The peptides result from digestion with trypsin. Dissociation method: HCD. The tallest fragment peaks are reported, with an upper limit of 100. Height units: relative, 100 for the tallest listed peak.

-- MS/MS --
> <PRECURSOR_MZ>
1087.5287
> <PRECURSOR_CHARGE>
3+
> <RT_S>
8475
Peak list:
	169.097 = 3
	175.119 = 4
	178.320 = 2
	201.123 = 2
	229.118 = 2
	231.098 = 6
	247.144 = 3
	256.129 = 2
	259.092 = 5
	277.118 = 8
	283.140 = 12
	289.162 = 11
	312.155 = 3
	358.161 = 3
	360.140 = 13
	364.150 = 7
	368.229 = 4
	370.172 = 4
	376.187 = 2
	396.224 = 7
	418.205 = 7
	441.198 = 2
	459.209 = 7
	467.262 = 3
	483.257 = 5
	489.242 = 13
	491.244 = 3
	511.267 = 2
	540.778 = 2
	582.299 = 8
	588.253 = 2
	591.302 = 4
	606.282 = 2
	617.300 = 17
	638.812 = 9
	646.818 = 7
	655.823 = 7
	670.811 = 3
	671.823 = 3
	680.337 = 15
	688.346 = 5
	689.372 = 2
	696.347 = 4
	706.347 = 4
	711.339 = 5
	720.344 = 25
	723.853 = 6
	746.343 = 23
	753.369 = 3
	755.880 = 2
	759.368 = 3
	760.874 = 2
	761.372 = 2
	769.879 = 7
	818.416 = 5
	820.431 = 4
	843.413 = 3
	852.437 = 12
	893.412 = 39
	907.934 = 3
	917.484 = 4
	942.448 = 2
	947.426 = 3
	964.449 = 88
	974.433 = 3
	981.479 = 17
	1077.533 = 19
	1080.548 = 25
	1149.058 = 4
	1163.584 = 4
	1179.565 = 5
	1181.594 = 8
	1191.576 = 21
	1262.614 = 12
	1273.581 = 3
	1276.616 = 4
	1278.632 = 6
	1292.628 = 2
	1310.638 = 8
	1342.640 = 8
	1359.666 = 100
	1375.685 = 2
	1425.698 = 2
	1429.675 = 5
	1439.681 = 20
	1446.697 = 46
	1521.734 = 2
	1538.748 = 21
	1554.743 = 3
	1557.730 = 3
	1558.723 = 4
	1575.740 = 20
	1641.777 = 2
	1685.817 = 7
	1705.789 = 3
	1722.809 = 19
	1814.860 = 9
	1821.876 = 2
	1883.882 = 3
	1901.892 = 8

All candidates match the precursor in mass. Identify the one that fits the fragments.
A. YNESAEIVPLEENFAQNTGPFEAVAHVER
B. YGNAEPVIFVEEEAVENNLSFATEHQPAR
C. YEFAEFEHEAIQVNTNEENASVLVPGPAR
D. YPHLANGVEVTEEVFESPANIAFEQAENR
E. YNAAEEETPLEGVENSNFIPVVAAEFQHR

Candidate D.

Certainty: 0.90
Peak annotations: int(PA) (169.097); y(1) (175.119); int(VT) (201.123); int(VE) (229.118); int(TE) (231.098); int(VF) (247.144); int(SPA) (256.129); int(EE) (259.092); int(FE) (277.118); int(PAN) (283.140); y(2) (289.162); int(EEV) (358.161); int(TEE) (360.140); int(FES) (364.150); int(SPAN) (370.172); int(EVF) (376.187); int(PANI) (396.224); y(3) (418.205); int(EVTE) (459.209); int(PANIA) (467.262); y(4) (489.242); b(9)++ (491.244); b(4) (511.267); b(10)++ (540.778); b(5) (582.299); b(11)++ (591.302); y(5) (617.300); b(12)-H2O++ (646.818); b(12)++ (655.823); y(12)-NH3++ (671.823); y(12)++ (680.337); b(6) (696.347); b(13)-H2O++ (711.339); b(13)++ (720.344); y(13)++ (723.853); y(6) (746.343); b(7) (753.369); b(14)-H2O++ (760.874); b(14)-NH3++ (761.372); b(14)++ (769.879); b(15)++ (843.413); b(8) (852.437); y(7) (893.412); b(16)++ (907.934); b(17)-H2O++ (942.448); y(8)-NH3 (947.426); y(8) (964.449); b(9) (981.479); y(9) (1077.533); b(10) (1080.548); b(21)++ (1149.058); b(11)-H2O (1163.584); b(11) (1181.594); y(10) (1191.576); y(11) (1262.614); b(12)-H2O (1292.628); b(12) (1310.638); y(12)-NH3 (1342.640); y(12) (1359.666); y(13)-NH3 (1429.675); b(13) (1439.681); y(13) (1446.697); b(14)-NH3 (1521.734); b(14) (1538.748); y(14)-H2O (1557.730); y(14)-NH3 (1558.723); y(14) (1575.740); b(15) (1685.817); y(15)-NH3 (1705.789); y(15) (1722.809); b(16) (1814.860); y(16) (1821.876); b(17)-H2O (1883.882); b(17) (1901.892)